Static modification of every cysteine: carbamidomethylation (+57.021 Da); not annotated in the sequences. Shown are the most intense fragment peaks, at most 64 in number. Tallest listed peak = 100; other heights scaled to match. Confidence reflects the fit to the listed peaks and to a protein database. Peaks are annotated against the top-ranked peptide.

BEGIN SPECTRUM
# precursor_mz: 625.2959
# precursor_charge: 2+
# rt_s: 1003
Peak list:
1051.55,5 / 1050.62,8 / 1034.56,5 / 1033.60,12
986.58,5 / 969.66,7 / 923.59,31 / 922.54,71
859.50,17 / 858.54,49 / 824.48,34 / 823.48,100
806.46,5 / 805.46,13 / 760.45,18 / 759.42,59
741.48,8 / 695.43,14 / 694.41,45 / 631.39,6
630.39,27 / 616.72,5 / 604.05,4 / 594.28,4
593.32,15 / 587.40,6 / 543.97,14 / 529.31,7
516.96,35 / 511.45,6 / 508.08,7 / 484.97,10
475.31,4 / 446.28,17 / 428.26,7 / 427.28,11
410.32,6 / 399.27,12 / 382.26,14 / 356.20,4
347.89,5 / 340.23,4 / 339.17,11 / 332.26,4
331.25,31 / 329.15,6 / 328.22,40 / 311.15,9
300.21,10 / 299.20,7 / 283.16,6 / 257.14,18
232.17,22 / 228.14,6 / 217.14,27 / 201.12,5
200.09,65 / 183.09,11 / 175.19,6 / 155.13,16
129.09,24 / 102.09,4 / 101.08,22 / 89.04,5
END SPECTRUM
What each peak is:
m/z 101.08: a2
m/z 129.09: b2
m/z 175.19: y1
m/z 183.09: b3-NH3
m/z 200.09: b3
m/z 232.17: y2
m/z 300.21: a4
m/z 311.15: b4-NH3
m/z 328.22: b4
m/z 331.25: y3
m/z 347.89: y6++
m/z 399.27: a5
m/z 410.32: b5-NH3
m/z 427.28: b5
m/z 446.28: y4
m/z 516.96: y9-H2O++
m/z 593.32: y5
m/z 594.28: y5 13C
m/z 694.41: y6
m/z 695.43: y6 13C
m/z 805.46: y7-H2O
m/z 823.48: y7
m/z 824.48: y7 13C
m/z 922.54: y8
m/z 923.59: y8 13C
m/z 1033.60: y9-NH3
m/z 1034.56: y9-NH3 13C
m/z 1050.62: y9
m/z 1051.55: y9 13C
Interpretation: AGAQVETM[Oxidation]DVGR
Estimated confidence: almost certain, 99%
PTMs: oxidation on M8; Monoisotopic mass: 1248.5769 Da; Precursor mass error: +0.3 ppm; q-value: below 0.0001; Protein match: Uncharacterized protein (TGME49_239300, S8GG84); Order not shown by the fragments: A1-G2

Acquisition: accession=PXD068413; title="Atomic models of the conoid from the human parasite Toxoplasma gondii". Taxonomy: Toxoplasma gondii. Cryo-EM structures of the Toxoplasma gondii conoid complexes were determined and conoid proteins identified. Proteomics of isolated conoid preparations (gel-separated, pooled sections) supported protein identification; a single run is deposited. Protease used: trypsin. Mass spectrometer: Orbitrap Eclipse. Fragment masses are of low resolution, good to about 0.5 m/z.